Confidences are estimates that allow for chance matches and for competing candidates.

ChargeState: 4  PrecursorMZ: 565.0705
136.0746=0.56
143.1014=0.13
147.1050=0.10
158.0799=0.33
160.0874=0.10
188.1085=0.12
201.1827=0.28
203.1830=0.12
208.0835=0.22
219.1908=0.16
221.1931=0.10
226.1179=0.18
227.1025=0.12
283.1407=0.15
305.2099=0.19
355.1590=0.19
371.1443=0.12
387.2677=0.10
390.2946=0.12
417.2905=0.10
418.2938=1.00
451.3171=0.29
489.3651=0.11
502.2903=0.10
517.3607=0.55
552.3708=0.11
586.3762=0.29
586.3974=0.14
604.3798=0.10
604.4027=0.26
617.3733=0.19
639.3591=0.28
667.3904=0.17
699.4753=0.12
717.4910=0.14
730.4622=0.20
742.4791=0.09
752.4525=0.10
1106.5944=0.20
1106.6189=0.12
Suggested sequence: (itraq8)-LVPQVYFPEQIHDVIR - 99%
Chemical formula: C99[13C]7H165N26[15N]O27
Theoretical neutral mass: 2256.2573 Da
Bond coverage: 8 of 15
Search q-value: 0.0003
Protein's organism: Mus musculus
Measured neutral mass: 2256.253 Da
Stretches of unproven order: P3-Q4, V5-F7, P8-Q10, V14-R16
Peak identities:
418.2938  b1
136.0746  imm. Y
517.3607  b2
639.3591  y5
1106.5944  y9
305.2099  whole tag
355.1590  PEQ internal
390.2946  a1
489.3651  a2
752.4525  y6
502.2903  y4
387.2677  y3
742.4791  b4

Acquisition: The sample was taken from Mus musculus. Experimental condition: material: cultured fibroblast cells; time: 24 h treatment; medium: DMEM with 10% fetal bovine serum; mixed in run: normal NIH-3T3 and Ras-transformed NIH-3T3 cells treated with vehicle (DMSO), geldanamycin, PU-H71 or pochoxime A. The digest was prepared with trypsin. The data come from TripleTOF 5600.